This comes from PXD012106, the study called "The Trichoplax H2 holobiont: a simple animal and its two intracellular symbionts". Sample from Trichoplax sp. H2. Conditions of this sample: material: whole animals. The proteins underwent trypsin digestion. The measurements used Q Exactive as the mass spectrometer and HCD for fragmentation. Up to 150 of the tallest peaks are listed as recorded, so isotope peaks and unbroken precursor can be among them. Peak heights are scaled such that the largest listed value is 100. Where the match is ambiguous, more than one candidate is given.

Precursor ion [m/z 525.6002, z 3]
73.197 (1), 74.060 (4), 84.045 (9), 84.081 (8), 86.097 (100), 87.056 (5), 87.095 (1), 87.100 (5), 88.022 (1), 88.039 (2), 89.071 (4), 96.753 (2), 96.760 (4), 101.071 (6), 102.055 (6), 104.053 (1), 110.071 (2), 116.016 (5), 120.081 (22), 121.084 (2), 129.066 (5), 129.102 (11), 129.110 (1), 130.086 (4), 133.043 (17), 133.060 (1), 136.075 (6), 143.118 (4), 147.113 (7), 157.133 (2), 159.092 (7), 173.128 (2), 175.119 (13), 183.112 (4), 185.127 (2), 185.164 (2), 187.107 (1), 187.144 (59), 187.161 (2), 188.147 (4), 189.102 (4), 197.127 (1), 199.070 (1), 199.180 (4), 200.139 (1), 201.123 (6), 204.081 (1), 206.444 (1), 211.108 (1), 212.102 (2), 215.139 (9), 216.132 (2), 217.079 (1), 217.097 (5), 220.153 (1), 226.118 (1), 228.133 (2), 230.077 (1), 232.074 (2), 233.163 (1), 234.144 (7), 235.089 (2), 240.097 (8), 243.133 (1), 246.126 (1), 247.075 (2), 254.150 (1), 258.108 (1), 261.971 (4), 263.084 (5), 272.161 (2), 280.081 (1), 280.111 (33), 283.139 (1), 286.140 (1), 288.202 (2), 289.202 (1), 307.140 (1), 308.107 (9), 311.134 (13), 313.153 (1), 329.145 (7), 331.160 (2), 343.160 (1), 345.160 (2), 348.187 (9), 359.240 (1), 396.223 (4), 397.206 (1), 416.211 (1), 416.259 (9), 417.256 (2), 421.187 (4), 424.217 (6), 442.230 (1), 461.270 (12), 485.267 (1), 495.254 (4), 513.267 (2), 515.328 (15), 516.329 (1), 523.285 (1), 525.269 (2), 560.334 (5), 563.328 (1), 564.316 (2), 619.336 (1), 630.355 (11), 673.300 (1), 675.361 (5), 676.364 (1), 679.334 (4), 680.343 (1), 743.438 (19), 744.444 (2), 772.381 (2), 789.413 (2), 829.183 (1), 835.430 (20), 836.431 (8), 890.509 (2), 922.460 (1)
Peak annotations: 74.060 -> y1^2 | 84.045 -> Imm-E-H2O | 84.081 -> Imm-K-NH3 | 86.097 -> Imm-L/I | 87.056 -> Imm-N | 87.100 -> Imm-L/I+i | 88.039 -> Imm-D | 101.071 -> Imm-Q | 102.055 -> a1 | 129.102 -> y1-H2O | 130.086 -> y1-NH3 | 133.043 -> Imm-C(cam) | 147.113 -> y1 | 216.132 -> y2-H2O | 234.144 -> y2 | 240.097 -> b2-H2O | 258.108 -> b2 | 272.161 -> y5-NH3^2 | 311.134 -> b3-H2O | 329.145 -> b3 | 331.160 -> y3-NH3 | 343.160 -> LND internal | 345.160 -> LAC(cam) internal | 348.187 -> y3 | 424.217 -> b4-H2O | 442.230 -> b4 | 461.270 -> y4 | 495.254 -> b5-H2O | 513.267 -> b5 | 560.334 -> y5 | 673.300 -> b6 | 675.361 -> y6 | 676.364 -> y6+i | 772.381 -> y7-NH3 | 789.413 -> y7
Possible peptides:
1) EQALAC(cam)LNDVINSK	0.99
PTMs: carbamidomethylation on C6
Formula: C65H111N19O24S
Explained intensity: 42%
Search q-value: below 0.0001
Source protein: eIF3a PCI domain-containing protein (TRIADDRAFT_50583, B3S2S1)
Protein positions: 25-38
Stretches of unproven order: E1-Q2